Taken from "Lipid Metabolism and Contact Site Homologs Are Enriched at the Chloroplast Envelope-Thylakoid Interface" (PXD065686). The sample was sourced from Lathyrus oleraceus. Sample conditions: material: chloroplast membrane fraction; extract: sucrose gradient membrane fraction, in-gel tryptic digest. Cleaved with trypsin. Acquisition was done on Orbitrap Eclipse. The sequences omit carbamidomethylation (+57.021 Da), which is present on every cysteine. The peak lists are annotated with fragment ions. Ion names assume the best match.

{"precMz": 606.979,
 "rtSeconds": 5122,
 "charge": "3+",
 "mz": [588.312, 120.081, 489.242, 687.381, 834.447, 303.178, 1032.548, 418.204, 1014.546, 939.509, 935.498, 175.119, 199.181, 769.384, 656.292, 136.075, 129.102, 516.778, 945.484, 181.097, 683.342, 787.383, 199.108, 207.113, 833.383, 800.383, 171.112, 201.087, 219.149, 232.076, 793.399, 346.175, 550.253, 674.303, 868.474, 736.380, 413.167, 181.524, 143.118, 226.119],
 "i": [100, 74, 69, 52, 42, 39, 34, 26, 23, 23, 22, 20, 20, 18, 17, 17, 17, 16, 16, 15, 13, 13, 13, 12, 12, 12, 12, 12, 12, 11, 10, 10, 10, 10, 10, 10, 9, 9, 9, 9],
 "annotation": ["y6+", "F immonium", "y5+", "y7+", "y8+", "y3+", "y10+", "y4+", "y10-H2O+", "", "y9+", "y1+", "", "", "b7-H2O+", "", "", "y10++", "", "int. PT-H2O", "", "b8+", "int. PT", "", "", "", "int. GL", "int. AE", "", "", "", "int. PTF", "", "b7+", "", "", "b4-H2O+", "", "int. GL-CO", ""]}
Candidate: ETAESVGLPTFVVADAGR
Probability correct: 99%
Mods: none
Calculated mass: 1817.9159 Da
Explained intensity: 73%
Protein: peptidyl-tRNA hydrolase (KIW84_050712, A0A9D5ACT9)
Protein positions: 141-158
Precursor neutral mass: 1817.915 Da
Order taken from the database: E1-G7, A16-G17